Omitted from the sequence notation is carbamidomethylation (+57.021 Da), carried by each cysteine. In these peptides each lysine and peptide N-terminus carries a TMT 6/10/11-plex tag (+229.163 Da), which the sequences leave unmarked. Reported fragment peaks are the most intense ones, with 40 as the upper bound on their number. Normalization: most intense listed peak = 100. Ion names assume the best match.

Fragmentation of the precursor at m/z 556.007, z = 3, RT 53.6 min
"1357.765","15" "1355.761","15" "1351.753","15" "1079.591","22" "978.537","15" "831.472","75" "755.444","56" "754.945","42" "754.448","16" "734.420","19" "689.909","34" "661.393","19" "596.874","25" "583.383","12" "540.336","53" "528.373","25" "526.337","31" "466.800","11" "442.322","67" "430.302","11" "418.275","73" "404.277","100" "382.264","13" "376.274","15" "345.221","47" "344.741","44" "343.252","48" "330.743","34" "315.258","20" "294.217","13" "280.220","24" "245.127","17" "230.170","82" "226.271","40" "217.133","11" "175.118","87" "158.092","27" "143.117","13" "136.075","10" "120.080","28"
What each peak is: immonium F (120.080); y1-NH3 (158.092); y1 (175.118); int FP-CO (217.133); intact tag (230.170); int FP (245.127); b1 2+ (294.217); b2 2+ (344.741); y3 (345.221); b3 2+ (418.275); b4 2+ (466.800); b5 2+ (540.336); b6 2+ (596.874); b7 2+ (661.393); b8 2+ (689.909); y6 (734.420); y7 (831.472); y8 (978.537); y9 (1079.591)
Candidate sequences:
* KTFPFLEGLR - confident
Mods: only the fixed ones | Formula: C74[13C]8H130N16[15N]2O18 | Theoretical neutral mass: 1665.0020 Da | Share of listed intensity explained: 53% | Bond coverage: 9 of 9 | Measured neutral mass: 1664.999 Da | Order not fixed by the main ion series: none

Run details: organism=Homo sapiens. Sample conditions: strain: SaOS-2; material: osteosarcoma cells; tmt mix: MST4 overexpression and empty vector control, three replicates each. Digestion: trypsin. Mass spectrometer Orbitrap Fusion, fragmentation HCD.